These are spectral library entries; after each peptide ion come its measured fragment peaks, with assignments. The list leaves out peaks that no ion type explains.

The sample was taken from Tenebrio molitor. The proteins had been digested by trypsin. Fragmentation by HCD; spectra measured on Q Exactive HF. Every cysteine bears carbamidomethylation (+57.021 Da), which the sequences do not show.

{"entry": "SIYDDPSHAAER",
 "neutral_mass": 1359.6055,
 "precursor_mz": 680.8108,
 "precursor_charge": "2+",
 "MZ": [1160.50,997.43,882.41,767.38,670.33,583.29,580.75,571.75,499.22,446.24,441.71,394.13,384.19,375.20,279.10,251.10,201.12,185.09,175.12,173.13,143.08,136.08,115.09,110.07],
 "I": [30,23,16,100,11,10,28,4,6,10,10,17,24,6,6,3,32,3,24,89,3,52,3,24],
 "label": ["y10","y9","y8","y7","y6","y5","y10++","y10-H2O++","y9++","y4","y8++","internal-YDD","y7++","y3","internal-YD","internal-YD-CO","b2","internal-PS","y1","a2","internal-AA","imm Y","internal-AA-CO","imm H"]}
How sure: 99%

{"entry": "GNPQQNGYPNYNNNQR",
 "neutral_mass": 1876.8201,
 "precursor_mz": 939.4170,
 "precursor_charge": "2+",
 "MZ": [1481.65,1464.61,1353.58,1336.54,1239.56,1182.52,1019.47,1002.44,922.42,853.88,845.37,842.34,808.38,679.29,645.31,531.26,525.24,510.24,508.21,468.22,354.18,226.12,212.10,175.12,172.07],
 "I": [10,8,14,4,20,7,100,8,7,9,11,6,5,5,8,4,5,5,7,7,20,30,4,10,4],
 "label": ["y12","y12-NH3","y11","y11-NH3","y10","y9","y8","y8-NH3","y7","y14++","y14-NH3++","b8-NH3","y6","b7-NH3","y5","y4","b5","y8++","b5-NH3","internal-NPQQ","internal-PQQ","internal-PQ","internal-NP","y1","b2"]}
How sure: 99%

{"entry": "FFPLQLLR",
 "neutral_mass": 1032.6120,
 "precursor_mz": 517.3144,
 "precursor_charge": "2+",
 "MZ": [886.55,739.48,722.46,642.43,529.35,512.32,511.34,487.27,452.29,401.29,370.24,355.24,339.20,295.14,288.20,271.18,267.15,242.15,227.18,211.14,199.18,183.15,175.12,158.09,120.08],
 "I": [1,90,3,26,37,4,2,1,5,9,25,1,10,5,4,2,43,2,2,12,2,26,15,2,100],
 "label": ["y7","y6","y6-NH3","y5","y4","y4-NH3","y4-H2O","b4-H2O","internal-PLQL","y3","y6++","internal-LQL","internal-PLQ","b2","y2","y2-NH3","a2","internal-LQ","internal-LL","internal-PL","internal-LL-CO","internal-PL-CO","y1","y1-NH3","imm F"]}
How sure: 99%

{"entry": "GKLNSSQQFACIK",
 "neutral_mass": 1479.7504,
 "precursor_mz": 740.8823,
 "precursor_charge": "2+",
 "MZ": [1295.64,1182.55,1068.51,1061.54,981.47,766.39,732.38,698.35,639.33,638.33,569.30,491.26,422.22,420.23,299.21,285.16,281.20,260.20,186.12,169.10,147.11,133.04,130.09,129.10,120.08],
 "I": [15,18,17,10,16,9,9,8,6,20,6,10,6,20,22,7,16,14,40,9,30,31,19,100,15],
 "label": ["y11","y10","y9","b10","y8","y6","parent-NH3++","b7-NH3","y11-H2O++","y5","b6-H2O","y4","b8++","y3","b3","b6-H2O++","b3-H2O","y2","b2","b2-NH3","y1","imm C(cam)","y1-NH3","y1-H2O","imm F"]}
How sure: 99%

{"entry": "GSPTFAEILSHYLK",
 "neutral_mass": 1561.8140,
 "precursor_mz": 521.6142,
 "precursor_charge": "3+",
 "MZ": [1220.67,1073.60,1002.57,873.52,760.43,661.36,659.34,647.35,611.34,610.84,560.32,546.26,537.30,501.24,473.59,449.20,423.26,417.21,388.16,348.16,346.18,328.17,320.16,260.20,242.19,147.11,145.06,136.08,130.09,129.10,120.08,117.07,110.07],
 "I": [8,18,14,19,29,7,9,37,7,5,16,25,6,12,6,6,15,9,12,10,7,10,6,7,8,23,27,100,16,83,68,28,24],
 "label": ["y10","y9","y8","y7","y6","y11++","internal-PTFAEI","y5","y10++ 13C","y10++","y4","internal-PTFAE","y9++","internal-LSHY","y12+++","internal-TFAE","y3","internal-PTFA","internal-SHY","internal-FAE","internal-PTF","internal-PTF-H2O","internal-TFA","y2","y2-H2O","y1","b2","imm Y","y1-NH3","y1-H2O","imm F","a2","imm H"]}
How sure: 99%

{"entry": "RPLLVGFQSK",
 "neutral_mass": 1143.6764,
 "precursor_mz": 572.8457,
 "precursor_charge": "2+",
 "MZ": [998.58,970.59,911.55,894.52,883.55,783.49,755.49,665.36,636.42,579.40,566.30,564.34,563.84,551.40,480.33,367.24,362.20,345.18,344.20,318.71,234.14,216.13,147.11,130.09,129.10,120.08],
 "I": [15,18,46,5,33,53,30,5,47,21,8,35,15,9,16,4,7,17,9,5,59,15,43,67,87,100],
 "label": ["b9","a9","b8","b8-NH3","a8","b7","a7","y6","b6","b5","y5","parent-NH3++","parent-H2O++","a5","b4","b3","y3","y3-NH3","y3-H2O","b6++","y2","y2-H2O","y1","y1-NH3","y1-H2O","imm F"]}
How sure: 99%